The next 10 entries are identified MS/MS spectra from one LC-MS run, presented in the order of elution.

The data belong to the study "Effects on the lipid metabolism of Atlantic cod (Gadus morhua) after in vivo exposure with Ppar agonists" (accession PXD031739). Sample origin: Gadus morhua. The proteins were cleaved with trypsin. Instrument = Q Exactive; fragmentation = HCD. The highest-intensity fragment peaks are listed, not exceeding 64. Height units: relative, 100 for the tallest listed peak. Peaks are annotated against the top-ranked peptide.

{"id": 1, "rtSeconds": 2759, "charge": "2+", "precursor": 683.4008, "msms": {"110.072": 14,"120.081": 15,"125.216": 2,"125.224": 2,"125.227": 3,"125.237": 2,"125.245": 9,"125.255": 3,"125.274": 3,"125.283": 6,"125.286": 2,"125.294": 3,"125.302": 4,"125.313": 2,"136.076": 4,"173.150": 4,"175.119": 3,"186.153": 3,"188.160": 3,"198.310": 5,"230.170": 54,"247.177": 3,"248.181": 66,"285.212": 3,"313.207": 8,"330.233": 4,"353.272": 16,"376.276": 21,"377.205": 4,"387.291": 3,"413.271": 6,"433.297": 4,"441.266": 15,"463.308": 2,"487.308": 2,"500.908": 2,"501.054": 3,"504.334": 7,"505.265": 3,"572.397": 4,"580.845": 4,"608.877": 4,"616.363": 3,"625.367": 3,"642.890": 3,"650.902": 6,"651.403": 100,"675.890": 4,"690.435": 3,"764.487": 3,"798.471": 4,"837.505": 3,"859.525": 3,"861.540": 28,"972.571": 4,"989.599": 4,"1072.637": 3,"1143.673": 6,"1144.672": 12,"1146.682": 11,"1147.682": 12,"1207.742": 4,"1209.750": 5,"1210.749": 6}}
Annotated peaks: y1 376.276, y2 504.334, y3 651.403, y4 764.487, y5 861.540, y6 989.599, b1 377.205, b2 505.265, y2-NH3 487.308, y6-NH3 972.571, b2-CH4SO 441.266, b5-CH4SO 798.471, imm F 120.081, whole tag 230.170
Putative peptide: (tmt)-M(ox)QPLFQK(tmt)
Confidence: 99%
Alternatives: none found
Elemental formula: C57[13C]8H106N12[15N]2O15S | Monoisotopic mass: 1364.7892 Da | Explained intensity: 48% | Bonds covered: 6 of 6 | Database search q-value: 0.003 | Order taken from the database: none

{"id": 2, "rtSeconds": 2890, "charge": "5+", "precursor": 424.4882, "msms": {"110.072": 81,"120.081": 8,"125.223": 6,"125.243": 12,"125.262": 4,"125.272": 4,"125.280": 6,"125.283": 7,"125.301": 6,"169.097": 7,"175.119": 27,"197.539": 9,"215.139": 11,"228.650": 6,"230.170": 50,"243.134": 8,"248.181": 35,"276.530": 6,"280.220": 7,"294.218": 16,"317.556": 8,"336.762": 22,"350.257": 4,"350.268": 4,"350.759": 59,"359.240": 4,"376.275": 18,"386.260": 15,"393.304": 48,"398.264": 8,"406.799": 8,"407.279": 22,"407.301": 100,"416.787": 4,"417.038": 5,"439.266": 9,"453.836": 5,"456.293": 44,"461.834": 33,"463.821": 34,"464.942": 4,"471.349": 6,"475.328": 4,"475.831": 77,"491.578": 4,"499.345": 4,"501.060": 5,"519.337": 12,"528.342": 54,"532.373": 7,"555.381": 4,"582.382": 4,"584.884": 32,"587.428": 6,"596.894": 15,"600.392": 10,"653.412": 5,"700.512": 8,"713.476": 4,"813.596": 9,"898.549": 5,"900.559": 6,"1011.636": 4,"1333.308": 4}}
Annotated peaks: y1 175.119, y3 359.240, y4 456.293, y4++ 228.650, y5++ 407.279, y6++ 463.821, y7++ 528.342, y8++ 584.884, y9++ 653.412, b1 587.428, b1++ 294.218, b2 700.512, b2++ 350.759, b3 813.596, b3++ 407.301, b4++ 475.831, b4+++ 317.556, b5++ 532.373, b6++ 596.894, b6+++ 398.264, y4-NH3 439.266, y7-H2O++ 519.337, internal PA 169.097, internal LE-CO 215.139, internal LE 243.134, internal IK(tmt) 471.349, internal EIK(tmt)-H2O 582.382, internal EIK(tmt) 600.392, internal LEIK(tmt) 713.476, imm H 110.072, whole tag 230.170
Putative peptide: (tmt)-K(tmt)LIHLEIK(tmt)PAIR
Confidence: 99%
Alternatives: none found
Elemental formula: C91[13C]12H179N22[15N]3O21 | Monoisotopic mass: 2117.4021 Da | Explained intensity: 70% | Bonds covered: 10 of 11 | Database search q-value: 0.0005 | Order taken from the database: A10-I11

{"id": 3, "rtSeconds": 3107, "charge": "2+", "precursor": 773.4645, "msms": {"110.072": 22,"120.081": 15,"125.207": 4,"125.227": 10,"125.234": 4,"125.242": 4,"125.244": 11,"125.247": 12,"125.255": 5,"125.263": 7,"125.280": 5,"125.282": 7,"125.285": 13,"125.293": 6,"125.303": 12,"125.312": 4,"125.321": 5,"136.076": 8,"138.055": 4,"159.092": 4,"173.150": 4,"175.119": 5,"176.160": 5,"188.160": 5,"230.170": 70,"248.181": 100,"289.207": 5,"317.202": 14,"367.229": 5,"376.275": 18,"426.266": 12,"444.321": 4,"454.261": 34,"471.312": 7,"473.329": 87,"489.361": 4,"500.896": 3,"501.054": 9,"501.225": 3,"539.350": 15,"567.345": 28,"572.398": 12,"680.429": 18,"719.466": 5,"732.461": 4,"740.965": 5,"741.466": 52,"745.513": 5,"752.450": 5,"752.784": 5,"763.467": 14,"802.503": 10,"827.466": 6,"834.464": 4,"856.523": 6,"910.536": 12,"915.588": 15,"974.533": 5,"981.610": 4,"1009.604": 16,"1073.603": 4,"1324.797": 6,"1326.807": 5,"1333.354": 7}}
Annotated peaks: y1 376.275, y2 473.329, y3 572.398, y4 719.466, b1 317.202, b2 454.261, b3 567.345, b4 680.429, b5 827.466, b6 974.533, b7 1073.603, y5-CH4SO 802.503, y6-CH4SO 915.588, b5-CH4SO 763.467, b6-CH4SO 910.536, b7-CH4SO 1009.604, a1 289.207, a2 426.266, a3 539.350, p-CH4SO++ 741.466, imm H 110.072, imm F 120.081, whole tag 230.170
Putative peptide: (tmt)-SHILM(ox)FVPK(tmt)
Confidence: 99%
Alternatives: none found
Elemental formula: C67[13C]8H122N14[15N]2O16S | Monoisotopic mass: 1544.9155 Da | Explained intensity: 59% | Bonds covered: 8 of 8 | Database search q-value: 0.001 | Order taken from the database: none

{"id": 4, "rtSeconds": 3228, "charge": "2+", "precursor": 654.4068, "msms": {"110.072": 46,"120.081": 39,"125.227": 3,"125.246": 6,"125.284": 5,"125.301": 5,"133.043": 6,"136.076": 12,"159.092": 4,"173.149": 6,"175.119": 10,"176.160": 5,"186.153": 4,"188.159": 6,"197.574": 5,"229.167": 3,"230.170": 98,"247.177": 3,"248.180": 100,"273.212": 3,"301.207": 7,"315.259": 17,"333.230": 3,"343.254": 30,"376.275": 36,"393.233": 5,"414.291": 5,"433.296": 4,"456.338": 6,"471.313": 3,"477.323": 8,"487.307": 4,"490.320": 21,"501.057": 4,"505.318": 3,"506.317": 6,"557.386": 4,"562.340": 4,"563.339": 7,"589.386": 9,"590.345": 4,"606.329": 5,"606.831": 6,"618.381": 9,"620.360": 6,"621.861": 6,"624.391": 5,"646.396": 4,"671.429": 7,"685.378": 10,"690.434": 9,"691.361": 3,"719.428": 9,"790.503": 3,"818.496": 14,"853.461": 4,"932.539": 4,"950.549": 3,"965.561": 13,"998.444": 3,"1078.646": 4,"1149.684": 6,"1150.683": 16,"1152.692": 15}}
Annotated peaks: y1 376.275, y3 589.386, y4 690.434, y6 965.561, b1 343.254, b2 490.320, b3 618.381, b4 719.428, b5 818.496, b6 932.539, a1 315.259, a5 790.503, imm F 120.081, whole tag 230.170
Putative peptide: (tmt)-LFQTVNK(tmt)
Confidence: 98%
Alternatives: none found
Elemental formula: C55[13C]8H104N12[15N]2O15 | Monoisotopic mass: 1306.8015 Da | Explained intensity: 43% | Bonds covered: 6 of 6 | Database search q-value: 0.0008 | Order taken from the database: none

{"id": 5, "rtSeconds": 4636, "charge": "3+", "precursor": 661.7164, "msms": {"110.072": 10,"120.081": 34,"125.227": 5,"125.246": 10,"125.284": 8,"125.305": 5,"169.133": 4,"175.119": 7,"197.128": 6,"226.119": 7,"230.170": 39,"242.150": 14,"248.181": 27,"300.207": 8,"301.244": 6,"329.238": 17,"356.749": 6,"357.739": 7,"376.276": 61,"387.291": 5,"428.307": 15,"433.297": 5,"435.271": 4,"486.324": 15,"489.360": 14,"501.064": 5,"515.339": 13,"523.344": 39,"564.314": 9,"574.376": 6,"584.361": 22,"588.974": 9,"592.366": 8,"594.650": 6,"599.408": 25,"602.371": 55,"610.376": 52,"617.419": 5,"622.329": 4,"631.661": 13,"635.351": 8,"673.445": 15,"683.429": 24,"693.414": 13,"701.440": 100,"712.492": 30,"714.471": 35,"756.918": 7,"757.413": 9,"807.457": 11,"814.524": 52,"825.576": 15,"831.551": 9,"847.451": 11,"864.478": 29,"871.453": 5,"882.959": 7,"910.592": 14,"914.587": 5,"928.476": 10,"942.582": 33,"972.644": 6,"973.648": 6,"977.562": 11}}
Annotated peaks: y1 376.276, y2 523.344, y3 610.376, y4 757.413, y5 871.453, y6 928.476, b1 329.238, b2 428.307, b3 515.339, b4 602.371, b5 701.440, b6 814.524, b7 942.582, y3-H2O 592.366, y4-CH4SO 693.414, y5-CH4SO 807.457, y6-CH4SO 864.478, y7-CH4SO 977.562, b4-H2O 584.361, b5-H2O 683.429, a1 301.244, a4 574.376, a5 673.445, a7 914.587, internal LQ 242.150, imm F 120.081, whole tag 230.170
Putative peptide: (tmt)-VVSSVLQLGNM(ox)SFK(tmt)
Confidence: 99%
Alternatives: none found
Elemental formula: C83[13C]8H153N19[15N]2O25S | Monoisotopic mass: 1982.1276 Da | Explained intensity: 65% | Bonds covered: 13 of 13 | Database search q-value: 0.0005 | Order taken from the database: none

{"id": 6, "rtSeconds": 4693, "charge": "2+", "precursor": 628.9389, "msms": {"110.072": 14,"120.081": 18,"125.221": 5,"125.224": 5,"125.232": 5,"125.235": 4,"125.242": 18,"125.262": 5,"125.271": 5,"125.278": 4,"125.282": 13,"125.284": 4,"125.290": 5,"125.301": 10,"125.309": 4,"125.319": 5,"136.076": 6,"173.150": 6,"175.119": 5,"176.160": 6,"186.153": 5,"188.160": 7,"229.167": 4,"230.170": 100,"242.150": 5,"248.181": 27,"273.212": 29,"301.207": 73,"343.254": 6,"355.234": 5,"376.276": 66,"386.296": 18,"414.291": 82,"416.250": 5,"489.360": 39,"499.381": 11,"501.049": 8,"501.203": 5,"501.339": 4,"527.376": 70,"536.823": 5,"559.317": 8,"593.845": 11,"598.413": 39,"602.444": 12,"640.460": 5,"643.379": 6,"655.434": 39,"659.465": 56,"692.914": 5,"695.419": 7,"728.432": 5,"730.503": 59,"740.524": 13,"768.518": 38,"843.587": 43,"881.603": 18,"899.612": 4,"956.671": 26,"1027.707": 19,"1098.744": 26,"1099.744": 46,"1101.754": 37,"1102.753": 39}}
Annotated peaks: y1 376.276, y2 489.360, y3 602.444, y4 659.465, y5 730.503, y6 843.587, y7 956.671, b1 301.207, b2 414.291, b3 527.376, b4 598.413, b5 655.434, b6 768.518, b7 881.603, a1 273.212, a2 386.296, a3 499.381, a6 740.524, internal LAG 242.150, internal LLAG 355.234, whole tag 230.170
Putative peptide: (tmt)-ALLAGLLK(tmt)
Confidence: 99%
Alternatives: none found
Elemental formula: C54[13C]8H111N11[15N]2O13 | Monoisotopic mass: 1255.8633 Da | Explained intensity: 66% | Bonds covered: 7 of 7 | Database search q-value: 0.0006 | Order taken from the database: none

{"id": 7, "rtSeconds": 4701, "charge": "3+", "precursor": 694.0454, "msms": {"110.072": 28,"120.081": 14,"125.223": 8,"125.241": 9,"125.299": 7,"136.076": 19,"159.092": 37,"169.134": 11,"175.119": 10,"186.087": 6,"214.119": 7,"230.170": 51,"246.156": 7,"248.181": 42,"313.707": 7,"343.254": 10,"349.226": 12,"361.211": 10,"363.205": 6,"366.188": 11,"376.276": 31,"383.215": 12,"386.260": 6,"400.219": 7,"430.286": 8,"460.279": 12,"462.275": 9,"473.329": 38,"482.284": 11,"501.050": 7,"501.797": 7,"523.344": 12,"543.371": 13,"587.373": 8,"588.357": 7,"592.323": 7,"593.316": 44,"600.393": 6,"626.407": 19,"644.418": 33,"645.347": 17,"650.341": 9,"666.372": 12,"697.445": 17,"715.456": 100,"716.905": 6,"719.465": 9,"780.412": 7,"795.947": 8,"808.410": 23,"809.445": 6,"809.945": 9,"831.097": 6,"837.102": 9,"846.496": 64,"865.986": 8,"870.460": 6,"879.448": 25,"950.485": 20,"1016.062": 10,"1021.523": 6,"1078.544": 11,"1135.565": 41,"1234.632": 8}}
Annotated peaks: y1 175.119, y2 246.156, y3 383.215, y4 482.284, y5 645.347, y6 808.410, y7 879.448, y8 950.485, y9 1021.523, y10 1078.544, y11 1135.565, y12 1234.632, b1 343.254, b2 430.286, b3 543.371, b4 644.418, b5 715.456, b6 846.496, y3-NH3 366.188, b4-H2O 626.407, b5-H2O 697.445, internal GGA 186.087, internal VGG 214.119, imm H 110.072, imm Y 136.076, whole tag 230.170
Putative peptide: (tmt)-LSLTAMVGGAAAYYVHAR
Confidence: 99%
Alternatives: none found
Elemental formula: C91[13C]4H151N24[15N]O25S | Monoisotopic mass: 2079.1138 Da | Explained intensity: 55% | Bonds covered: 17 of 17 | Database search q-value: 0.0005 | Order taken from the database: none

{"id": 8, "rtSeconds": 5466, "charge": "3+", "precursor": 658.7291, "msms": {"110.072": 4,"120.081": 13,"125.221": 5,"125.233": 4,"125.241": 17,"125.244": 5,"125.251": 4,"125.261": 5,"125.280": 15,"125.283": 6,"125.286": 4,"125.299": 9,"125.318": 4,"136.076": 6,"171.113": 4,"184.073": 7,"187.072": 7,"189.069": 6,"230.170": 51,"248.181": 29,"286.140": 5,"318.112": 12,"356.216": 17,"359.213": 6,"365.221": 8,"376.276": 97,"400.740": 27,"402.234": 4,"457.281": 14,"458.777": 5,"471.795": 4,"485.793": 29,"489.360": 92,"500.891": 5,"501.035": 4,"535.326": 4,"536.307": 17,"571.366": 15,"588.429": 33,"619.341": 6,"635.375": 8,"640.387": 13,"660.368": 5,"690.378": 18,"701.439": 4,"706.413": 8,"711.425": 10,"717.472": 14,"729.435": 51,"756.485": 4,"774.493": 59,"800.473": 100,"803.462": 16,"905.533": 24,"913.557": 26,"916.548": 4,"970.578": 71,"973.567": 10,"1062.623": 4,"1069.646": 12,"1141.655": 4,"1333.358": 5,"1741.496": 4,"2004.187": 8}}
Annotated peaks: y1 376.276, y2 489.360, y3 588.429, y4 717.472, y5 774.493, y6 905.533, b1 359.213, b3 571.366, b5 729.435, b6 800.473, b7 913.557, b8 970.578, b9 1069.646, y5-H2O 756.485, b4-H2O 640.387, b5-H2O 711.425, a5 701.439, internal LG 171.113, internal GE 187.072, internal MG 189.069, internal GEV 286.140, internal MGE 318.112, whole tag 230.170
Putative peptide: (tmt)-EVLSAALGVMGEVLK(tmt)
Confidence: 99%
Alternatives: none found
Elemental formula: C83[13C]8H158N18[15N]2O25S | Monoisotopic mass: 1973.1637 Da | Explained intensity: 66% | Bonds covered: 12 of 14 | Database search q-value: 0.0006 | Order taken from the database: V2-L3, S4-A5

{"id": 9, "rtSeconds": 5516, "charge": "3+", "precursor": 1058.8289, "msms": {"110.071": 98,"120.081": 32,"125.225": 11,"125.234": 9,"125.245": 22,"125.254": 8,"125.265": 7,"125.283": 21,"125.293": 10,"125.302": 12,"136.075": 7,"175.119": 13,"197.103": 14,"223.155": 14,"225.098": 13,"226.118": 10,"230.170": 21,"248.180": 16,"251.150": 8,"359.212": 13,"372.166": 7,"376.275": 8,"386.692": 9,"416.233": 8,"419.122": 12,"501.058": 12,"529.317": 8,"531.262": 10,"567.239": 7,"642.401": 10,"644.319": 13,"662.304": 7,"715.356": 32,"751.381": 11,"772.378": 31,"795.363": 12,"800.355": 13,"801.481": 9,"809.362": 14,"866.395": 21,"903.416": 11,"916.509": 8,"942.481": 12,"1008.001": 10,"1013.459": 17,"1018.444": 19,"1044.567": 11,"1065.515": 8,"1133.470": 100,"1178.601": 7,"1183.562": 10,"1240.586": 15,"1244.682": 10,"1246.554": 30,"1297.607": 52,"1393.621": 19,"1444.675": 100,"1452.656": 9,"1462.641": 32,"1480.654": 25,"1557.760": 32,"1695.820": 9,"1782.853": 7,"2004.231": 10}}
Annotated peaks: y1 175.119, y6 531.262, y7 662.304, y8 809.362, y9 866.395, y10 1013.459, y12 1183.562, y13 1240.586, y14 1297.607, y15 1444.675, y16 1557.760, b1 359.212, b2 416.233, b6 644.319, b7 715.356, b8 772.378, b9 903.416, b10 1018.444, b11 1133.470, b12 1246.554, b13 1393.621, b14 1480.654, b14-H2O 1462.641, b15-H2O++ 800.355, a14 1452.656, internal SH-CO 197.103, internal HI-CO 223.155, internal SH 225.098, internal HI 251.150, internal FSH 372.166, internal GMDD 419.122, imm H 110.071, imm F 120.081, whole tag 230.170
Putative peptide: (tmt)-EGGGGGAGMDDIFSHIFGGGLFGFMGGQGGR
Confidence: 99%
Alternatives: none found
Elemental formula: C136[13C]4H205N38[15N]O42S2 | Monoisotopic mass: 3173.4650 Da | Explained intensity: 74% | Bonds covered: 22 of 30 | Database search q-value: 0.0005 | Order taken from the database: G20-L21, G26-G30

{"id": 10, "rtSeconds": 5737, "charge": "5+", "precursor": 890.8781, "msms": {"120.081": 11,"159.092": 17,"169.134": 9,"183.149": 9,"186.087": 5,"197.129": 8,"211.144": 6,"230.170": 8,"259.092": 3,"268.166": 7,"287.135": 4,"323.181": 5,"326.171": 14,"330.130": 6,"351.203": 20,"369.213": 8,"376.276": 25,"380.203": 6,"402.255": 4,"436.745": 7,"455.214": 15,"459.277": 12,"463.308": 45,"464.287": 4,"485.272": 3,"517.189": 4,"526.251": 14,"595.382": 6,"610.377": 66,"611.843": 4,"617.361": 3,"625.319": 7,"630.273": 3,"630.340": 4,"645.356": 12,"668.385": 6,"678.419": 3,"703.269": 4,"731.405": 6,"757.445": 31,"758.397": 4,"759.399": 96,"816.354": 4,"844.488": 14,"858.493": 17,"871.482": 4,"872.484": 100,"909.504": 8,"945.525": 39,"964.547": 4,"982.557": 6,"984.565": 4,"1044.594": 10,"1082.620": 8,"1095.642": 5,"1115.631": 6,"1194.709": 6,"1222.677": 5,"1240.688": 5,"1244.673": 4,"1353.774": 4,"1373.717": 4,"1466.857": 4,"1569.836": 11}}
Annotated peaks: y1 376.276, y2 463.308, y3 610.377, y4 757.445, y5 858.493, y6 945.525, y7 1044.594, y8 1115.631, y9 1244.673, y10 1373.717, y12 1569.836, b2 402.255, b3 459.277, b4 645.356, b5 759.399, b6 872.484, b8 1082.620, b10 1240.688, b11 1353.774, b12 1466.857, b10-H2O 1222.677, a4 617.361, a5 731.405, a6 844.488, internal PV-CO 169.134, internal IP-CO 183.149, internal GQ 186.087, internal PV 197.129, internal IP 211.144, internal EE 259.092, internal PIG 268.166, internal TGQ 287.135, internal DLP 326.171, internal EEA 330.130, internal PIGT 369.213, internal EDLP 455.214, internal PVEEA 526.251, internal PIGTLL 595.382, internal PVEEAV 625.319, imm F 120.081, imm W 159.092, whole tag 230.170
Putative peptide: (tmt)-TAGWNIPIGTLLTTGQLVWSGQEDLPVEEAVSTFFSK(tmt)
Confidence: 99%
Alternatives: none found
Elemental formula: C199[13C]8H319N45[15N]2O61 | Monoisotopic mass: 4449.3514 Da | Explained intensity: 85% | Bonds covered: 20 of 36 | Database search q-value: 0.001 | Order taken from the database: T1-A2, P7-I8, G9-T10, T13-L25, P26-V27